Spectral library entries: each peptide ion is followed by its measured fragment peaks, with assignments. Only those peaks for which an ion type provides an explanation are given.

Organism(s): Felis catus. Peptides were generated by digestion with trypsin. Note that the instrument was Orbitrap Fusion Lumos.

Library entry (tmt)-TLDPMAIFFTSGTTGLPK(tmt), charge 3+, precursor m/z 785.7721
- (473.326;100) y2
- (858.455;62) b6
- (971.539;44) b7
- (559.326;37) b3
- (120.080;24) imm. F
- (643.431;20) y4
- (1118.605;17) b8
- (787.418;16) b5
- (656.379;11) b4
- (744.478;10) y5
- (230.169;9) cleaved tag
- (376.274;8) y1
- (902.545;8) y7
- (586.410;6) y3
- (1265.674;5) b9
- (830.460;5) a6
- (1090.620;5) y9
- (845.524;5) y6
- (989.578;4) y8
- (943.545;4) a7
- (378.180;4) internal-FFT-H2O
- (267.148;3) internal-FF-CO
- (104.052;3) imm. M
- (884.535;3) y7-H2O
- (1237.682;3) y10
- (759.422;3) a5
- (396.190;2) internal-FFT
- (444.300;2) b2
- (1366.721;2) b10
- (295.143;2) internal-FF
- (1072.616;2) y9-H2O
Est. probability: 99%

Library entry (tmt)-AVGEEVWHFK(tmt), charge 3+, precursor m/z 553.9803
- (523.343;100) y2
- (715.381;71) b5
- (814.449;70) b6
- (376.275;57) y1
- (110.071;53) imm. H
- (660.401;51) y3
- (330.704;47) y3^2
- (159.091;41) imm. W
- (230.170;30) cleaved tag
- (120.080;28) imm. F
- (1000.526;26) b7
- (586.338;22) b4
- (846.480;15) y4
- (786.457;12) a6
- (423.743;12) y4^2
- (687.384;12) a5
- (415.232;12) y4-NH3^2
- (972.532;11) a7
- (569.295;7) b8^2
- (400.278;7) b2
- (301.206;7) b1
- (102.055;7) imm. E
Est. probability: 99%

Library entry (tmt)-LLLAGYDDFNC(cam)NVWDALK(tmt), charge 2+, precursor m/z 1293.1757
- (230.170;100) cleaved tag
- (456.338;87) b2
- (560.396;79) y3
- (343.253;69) b1
- (569.421;67) b3
- (376.275;45) y1
- (861.505;39) y5
- (315.258;33) a1
- (489.358;31) y2
- (1090.596;24) b8
- (640.456;23) b4
- (675.423;19) y4
- (975.565;18) b7
Est. probability: 99%

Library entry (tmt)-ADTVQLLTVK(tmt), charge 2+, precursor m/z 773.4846
- (230.170;100) cleaved tag
- (376.275;98) y1
- (744.409;80) b5
- (416.234;72) b2
- (857.492;69) b6
- (576.392;57) y3
- (616.350;44) b4
- (517.282;43) b3
- (970.576;42) b7
- (689.476;42) y4
- (475.344;39) y2
- (802.561;30) y5
- (930.618;28) y6
- (764.480;26) prec-H2O^2
- (1071.625;24) b8
- (1130.737;20) y8
- (1053.616;19) b8-H2O
- (1029.688;18) y7
- (301.207;18) b1
- (1152.682;14) b9-H2O
- (588.355;13) a4
- (716.413;12) a5
- (1245.758;12) y9
Est. probability: 99%

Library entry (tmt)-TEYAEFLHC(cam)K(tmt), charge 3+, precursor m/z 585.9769
- (536.305;100) y2
- (823.401;84) b5
- (970.467;57) b6
- (110.071;48) imm. H
- (673.363;44) y3
- (337.185;37) y3^2
- (376.275;33) y1
- (120.080;31) imm. F
- (1083.552;29) b7
- (230.169;28) cleaved tag
- (694.358;25) b4
- (623.322;15) b3
- (786.447;12) y4
- (460.259;9) b2
- (467.261;7) y5^2
- (102.054;6) imm. E
Est. probability: 99%

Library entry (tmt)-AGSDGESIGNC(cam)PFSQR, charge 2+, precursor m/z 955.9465
- (1351.600;100) y12
- (560.286;93) b4
- (230.169;65) cleaved tag
- (1165.537;60) y10
- (947.430;46) prec-NH3^2
- (833.380;41) b7
- (746.347;36) b6
- (946.936;36) prec-H2O^2
- (617.303;34) b5
- (175.118;34) y1
- (965.420;32) y8
- (1117.528;32) b10
- (1610.681;27) y15
- (273.212;23) a1
- (634.328;22) y5
- (1277.554;22) b11
- (301.206;22) b1
- (1078.502;21) y9
- (815.373;19) b7-H2O
- (445.257;19) b3
- (805.385;18) a7
- (1553.664;15) y14
- (718.352;15) a6
- (1003.490;14) b9
- (358.228;13) b2
Est. probability: 99%